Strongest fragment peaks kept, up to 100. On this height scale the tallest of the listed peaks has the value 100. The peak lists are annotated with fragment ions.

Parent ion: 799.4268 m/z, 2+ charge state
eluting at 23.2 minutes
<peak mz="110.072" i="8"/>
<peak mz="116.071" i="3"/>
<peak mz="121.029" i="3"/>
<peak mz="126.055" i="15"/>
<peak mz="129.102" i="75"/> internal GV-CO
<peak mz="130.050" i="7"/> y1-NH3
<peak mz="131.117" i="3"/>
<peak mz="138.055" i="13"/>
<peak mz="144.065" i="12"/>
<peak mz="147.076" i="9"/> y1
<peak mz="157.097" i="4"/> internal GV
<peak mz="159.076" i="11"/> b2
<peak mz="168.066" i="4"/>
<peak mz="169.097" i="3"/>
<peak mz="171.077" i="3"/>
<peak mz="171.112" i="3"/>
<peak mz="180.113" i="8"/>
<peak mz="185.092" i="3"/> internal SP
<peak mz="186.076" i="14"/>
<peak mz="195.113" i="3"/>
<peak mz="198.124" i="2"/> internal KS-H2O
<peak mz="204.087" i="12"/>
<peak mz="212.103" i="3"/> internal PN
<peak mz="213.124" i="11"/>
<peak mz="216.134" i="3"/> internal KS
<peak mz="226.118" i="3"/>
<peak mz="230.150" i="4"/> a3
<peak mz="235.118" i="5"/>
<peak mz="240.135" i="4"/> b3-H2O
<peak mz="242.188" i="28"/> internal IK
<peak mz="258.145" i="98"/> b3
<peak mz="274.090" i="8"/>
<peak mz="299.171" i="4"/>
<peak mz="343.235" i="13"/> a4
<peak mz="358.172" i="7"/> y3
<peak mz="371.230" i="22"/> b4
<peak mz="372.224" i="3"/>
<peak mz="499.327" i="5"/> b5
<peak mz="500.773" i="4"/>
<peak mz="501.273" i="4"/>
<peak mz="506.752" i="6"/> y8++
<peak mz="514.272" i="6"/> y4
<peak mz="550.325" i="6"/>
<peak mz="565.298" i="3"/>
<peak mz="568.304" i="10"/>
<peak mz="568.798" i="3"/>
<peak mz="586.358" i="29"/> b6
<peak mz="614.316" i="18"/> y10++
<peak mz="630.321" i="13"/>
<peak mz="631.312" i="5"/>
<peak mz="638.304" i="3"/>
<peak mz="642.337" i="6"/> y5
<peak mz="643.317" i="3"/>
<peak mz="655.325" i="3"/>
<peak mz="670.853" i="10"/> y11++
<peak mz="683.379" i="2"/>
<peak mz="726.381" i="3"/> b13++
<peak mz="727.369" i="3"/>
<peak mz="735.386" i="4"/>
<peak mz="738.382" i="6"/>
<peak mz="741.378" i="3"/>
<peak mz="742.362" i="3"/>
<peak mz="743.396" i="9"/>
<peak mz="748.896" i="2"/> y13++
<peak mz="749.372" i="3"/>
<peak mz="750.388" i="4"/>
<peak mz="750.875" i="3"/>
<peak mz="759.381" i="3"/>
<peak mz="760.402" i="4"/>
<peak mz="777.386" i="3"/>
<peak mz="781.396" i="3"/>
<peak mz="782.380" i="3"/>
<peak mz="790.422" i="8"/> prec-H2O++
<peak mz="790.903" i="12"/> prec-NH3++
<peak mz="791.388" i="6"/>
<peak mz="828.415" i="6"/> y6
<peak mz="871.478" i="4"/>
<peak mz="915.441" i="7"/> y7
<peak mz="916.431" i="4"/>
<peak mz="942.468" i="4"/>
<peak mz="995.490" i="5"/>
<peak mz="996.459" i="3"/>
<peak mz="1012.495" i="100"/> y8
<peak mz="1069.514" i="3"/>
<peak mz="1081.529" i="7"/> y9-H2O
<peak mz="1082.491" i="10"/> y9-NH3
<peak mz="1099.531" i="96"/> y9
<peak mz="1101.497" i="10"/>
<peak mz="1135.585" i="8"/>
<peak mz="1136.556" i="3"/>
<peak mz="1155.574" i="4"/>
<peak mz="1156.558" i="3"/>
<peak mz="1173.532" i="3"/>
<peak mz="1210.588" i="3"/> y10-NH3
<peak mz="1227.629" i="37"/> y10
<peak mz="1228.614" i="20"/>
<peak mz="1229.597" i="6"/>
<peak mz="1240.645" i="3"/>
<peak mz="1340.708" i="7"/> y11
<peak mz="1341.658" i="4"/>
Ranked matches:
1. TGVIKSPSWQRPNQ: very strong, 99%
Chemical formula: C70H112N22O21
Calculated monoisotopic mass: 1596.8372 Da
Mass error: +1.1 ppm
Intensity explained: 66%
Bond coverage: 12 of 13
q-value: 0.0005
Protein: PDZ and LIM domain protein 5 (PDLIM5, Q96HC4)
Position in protein: 355-368
Order not fixed by the main ion series: P12-N13

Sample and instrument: Origin (species): Homo sapiens. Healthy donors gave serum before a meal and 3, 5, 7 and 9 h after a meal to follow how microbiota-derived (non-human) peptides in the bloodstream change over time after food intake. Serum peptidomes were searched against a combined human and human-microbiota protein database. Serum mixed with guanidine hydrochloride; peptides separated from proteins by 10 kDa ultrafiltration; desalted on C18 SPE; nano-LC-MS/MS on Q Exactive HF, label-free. Conditions of this sample: material: blood serum; clinical group: healthy; extract: endogenous peptides (below 10 kDa ultrafiltrate, C18 desalted). The samples were not digested with a protease. Instrument used: Q Exactive HF.